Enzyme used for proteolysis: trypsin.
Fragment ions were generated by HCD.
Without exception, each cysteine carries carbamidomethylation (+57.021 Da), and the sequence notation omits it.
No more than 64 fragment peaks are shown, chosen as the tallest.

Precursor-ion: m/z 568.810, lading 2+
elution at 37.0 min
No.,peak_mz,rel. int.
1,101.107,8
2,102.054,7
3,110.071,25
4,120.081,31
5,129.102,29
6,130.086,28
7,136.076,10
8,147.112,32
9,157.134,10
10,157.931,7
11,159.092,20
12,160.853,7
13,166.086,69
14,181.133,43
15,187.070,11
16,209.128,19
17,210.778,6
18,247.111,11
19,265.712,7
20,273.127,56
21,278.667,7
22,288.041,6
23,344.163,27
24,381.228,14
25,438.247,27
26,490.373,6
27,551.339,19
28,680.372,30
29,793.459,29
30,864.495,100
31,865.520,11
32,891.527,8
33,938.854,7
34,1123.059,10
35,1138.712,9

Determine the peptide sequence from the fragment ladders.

The neutral mass calculated from the precursor m/z 568.810 and charge 2+ is 1135.605 Da.

The y series is read from the C-terminus and starts from water plus a proton (19.018):
y1 147.112: +128.094 = K
y3 381.228: +234.116 = possibly A + Y, or F + S, or H + P (order not shown)
y4 438.247: +57.019 = G
y5 551.339: +113.092 = L/I
y6 680.372: +129.033 = E
y7 793.459: +113.087 = L/I
y8 864.495: +71.036 = A
What remains between the final y ion and the whole peptide (MH+)? 272.12 = an unassigned stretch

Starting from a proton (1.007), the b series reads from the N-terminus:
b(n) 273.127: +272.120 = an unassigned stretch
b(n) 344.163: +71.036 = A

Partial sequence: <272.120>ALELG<234.116>K. Read L as L or I.

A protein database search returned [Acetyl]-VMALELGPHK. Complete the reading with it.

[Acetyl]-VM accounts for the 272.120 gap (calc. 272.119).
PH accounts for the 234.116 gap (calc. 234.112).
Peptide mass: 1135.606 Da (calculated).

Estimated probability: 99%
Labelled peaks: 101.107 [imm(K)], 102.054 [imm(E)], 110.071 [imm(H)], 129.102 [y1-H2O+], 130.086 [y1-NH3+], 147.112 [y1+], 273.127 [b2+], 344.163 [b3+], 381.228 [y3+], 438.247 [y4+], 551.339 [y5+], 680.372 [y6+], 793.459 [y7+], 864.495 [y8+]